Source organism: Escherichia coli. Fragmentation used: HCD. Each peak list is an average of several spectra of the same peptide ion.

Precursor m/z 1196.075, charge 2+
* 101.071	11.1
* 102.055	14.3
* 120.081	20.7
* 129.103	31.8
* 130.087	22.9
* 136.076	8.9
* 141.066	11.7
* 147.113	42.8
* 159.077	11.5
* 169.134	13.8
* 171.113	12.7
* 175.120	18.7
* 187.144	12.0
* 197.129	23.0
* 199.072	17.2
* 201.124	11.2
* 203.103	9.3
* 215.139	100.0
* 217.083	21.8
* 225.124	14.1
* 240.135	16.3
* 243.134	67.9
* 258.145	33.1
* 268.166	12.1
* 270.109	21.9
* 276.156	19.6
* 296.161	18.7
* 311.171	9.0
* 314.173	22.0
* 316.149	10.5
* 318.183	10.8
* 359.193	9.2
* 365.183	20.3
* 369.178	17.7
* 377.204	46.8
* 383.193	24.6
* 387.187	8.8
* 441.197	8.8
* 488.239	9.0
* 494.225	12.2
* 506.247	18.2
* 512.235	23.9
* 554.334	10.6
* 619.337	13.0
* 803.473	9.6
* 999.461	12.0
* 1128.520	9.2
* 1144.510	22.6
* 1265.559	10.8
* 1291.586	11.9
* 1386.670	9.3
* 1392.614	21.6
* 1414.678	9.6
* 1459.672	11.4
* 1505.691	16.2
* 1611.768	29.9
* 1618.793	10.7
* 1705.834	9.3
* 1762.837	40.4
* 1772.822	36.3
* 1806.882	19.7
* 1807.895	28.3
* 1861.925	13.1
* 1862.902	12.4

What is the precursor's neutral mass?
2390.135 Da, from (m/z − 1.00728) × 2.

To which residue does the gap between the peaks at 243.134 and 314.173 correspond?
The separation is 71.039, consistent with alanine (A) at residue mass 71.037.

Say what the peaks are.
147.113 → y1 +K
276.156 → y2 +E
377.204 → y3 +T
506.247 → y4 +E
619.337 → y5 +L
1128.520 → y10
1291.586 → y11 +Y
1392.614 → y12 +T
1505.691 → y13 +L
1618.793 → y14 +L
1705.834 → y15 +S
1762.837 → y16 +G
1861.925 → y17 +V
243.134 → b2 +EL
314.173 → b3 +A
1414.678 → b13
1772.822 → b17
129.103 → y1-H2O
130.087 → y1-NH3
258.145 → y2-H2O
359.193 → y3-H2O
488.239 → y4-H2O
225.124 → b2-H2O
296.161 → b3-H2O
383.193 → b4-H2O
512.235 → b5-H2O
102.055 → a1
215.139 → a2
1386.670 → a13
141.066 → int(AS-H2O)
159.077 → int(AS)
199.072 → int(SE-H2O)
201.124 → int(SL)
217.083 → int(SE)
316.149 → int(SEV)
387.187 → int(ASEV)
136.076 → immonium Y
1862.902 → y17+i

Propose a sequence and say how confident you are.
1) ELASEVGSLLTYEATADLETEK + a sodium ion in place of a proton (+21.982 Da) (site open) [99%]

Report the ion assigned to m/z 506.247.
For m/z 506.247, the assignment is y4: the last 4 residues (ETEK), charge 1+.

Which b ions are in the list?
b2, b3, b13 and b17.

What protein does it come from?
Uracil phosphoribosyltransferase (upp, P0A8F0), residues 30 to 51.